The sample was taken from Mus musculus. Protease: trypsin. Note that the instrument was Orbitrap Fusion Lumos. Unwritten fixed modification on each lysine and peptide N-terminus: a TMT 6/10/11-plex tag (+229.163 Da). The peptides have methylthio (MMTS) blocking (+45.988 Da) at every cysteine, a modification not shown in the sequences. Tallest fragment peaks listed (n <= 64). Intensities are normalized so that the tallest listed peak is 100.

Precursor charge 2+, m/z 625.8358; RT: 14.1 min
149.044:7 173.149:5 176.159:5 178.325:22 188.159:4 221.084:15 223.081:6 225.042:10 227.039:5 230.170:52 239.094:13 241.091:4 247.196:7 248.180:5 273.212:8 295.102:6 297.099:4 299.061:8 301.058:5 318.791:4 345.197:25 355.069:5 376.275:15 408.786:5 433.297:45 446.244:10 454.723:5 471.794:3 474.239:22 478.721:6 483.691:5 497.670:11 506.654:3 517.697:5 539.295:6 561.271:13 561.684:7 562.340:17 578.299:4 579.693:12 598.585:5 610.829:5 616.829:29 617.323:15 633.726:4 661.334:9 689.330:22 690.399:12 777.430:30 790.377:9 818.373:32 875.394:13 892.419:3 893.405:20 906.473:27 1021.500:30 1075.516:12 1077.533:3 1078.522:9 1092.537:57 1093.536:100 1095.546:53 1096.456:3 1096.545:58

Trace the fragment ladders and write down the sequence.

Precursor neutral mass is 1249.657 Da (m/z 625.8358, charge state 2+).

y ladder, read from the C-terminal end, beginning with water plus a proton (19.018):
y1 376.275: +357.257 = K(+229.16)
y2 433.297: +57.022 = G
y3 562.340: +129.043 = E
y4 690.399: +128.059 = Q
y5 777.430: +87.031 = S
y6 906.473: +129.043 = E
What remains between the final y ion and the whole peptide (MH+)? 344.19 = D with the terminal +229.16

Reading the b ions from the N-terminus, with a proton (1.007) as the start:
b1 345.197: +344.190 = D with the terminal +229.16
b2 474.239: +129.042 = E
b3 561.271: +87.032 = S
b4 689.330: +128.059 = Q
b5 818.373: +129.043 = E
b6 875.394: +57.021 = G
Delta mass, final b ion to full peptide (MH+ minus water): 357.26 = K(+229.16)

We match the spectrum to DESQEGK, calculated mass 1249.656 Da.

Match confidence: 99%
Fragment ions: cleaved tag (230.170), y2 (433.297), b5 (818.373), y5 (777.430), p-H2O^2 (616.829), y6 (906.473), b1 (345.197), b4 (689.330), b2 (474.239), y3 (562.340), p-NH3^2 (617.323), y1 (376.275), b6 (875.394), b3 (561.271), y4 (690.399), a2 (446.244), a5 (790.377), a4 (661.334)